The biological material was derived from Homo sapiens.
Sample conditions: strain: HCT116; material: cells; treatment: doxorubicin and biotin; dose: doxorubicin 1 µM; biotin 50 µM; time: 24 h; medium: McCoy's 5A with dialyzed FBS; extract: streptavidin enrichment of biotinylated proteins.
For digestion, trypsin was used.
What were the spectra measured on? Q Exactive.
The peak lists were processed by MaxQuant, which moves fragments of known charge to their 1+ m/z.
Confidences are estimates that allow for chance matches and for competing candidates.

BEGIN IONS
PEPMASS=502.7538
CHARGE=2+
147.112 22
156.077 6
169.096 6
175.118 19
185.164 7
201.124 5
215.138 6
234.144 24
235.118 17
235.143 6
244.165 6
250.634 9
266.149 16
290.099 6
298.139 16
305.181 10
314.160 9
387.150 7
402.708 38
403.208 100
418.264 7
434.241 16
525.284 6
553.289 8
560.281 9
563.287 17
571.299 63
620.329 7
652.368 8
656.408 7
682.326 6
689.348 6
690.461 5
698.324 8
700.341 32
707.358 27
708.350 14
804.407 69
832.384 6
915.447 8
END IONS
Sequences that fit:
* AEPSSDLASK, high
Modified residues: none
Chemical formula: C41H69N11O18
Theoretical neutral mass: 1003.4822 Da
Error: +10.8 ppm
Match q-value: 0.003
Protein match: Ribosome-binding protein 1 (RRBP1, Q9P2E9)
Measured neutral mass: 1003.493 Da
Termini: one end was not made by the enzyme
Residues whose order the peaks leave open: A1-E2, S5-D6
Matched peaks: 147.112 (y1), 234.144 (y2), 290.099 (int SSD), 298.139 (b3), 305.181 (y3), 387.150 (int PSSD), 402.708 (y8^2), 418.264 (y4), 620.329 (y6), 689.348 (y7-H2O), 707.358 (y7), 804.407 (y8), 915.447 (y9-H2O)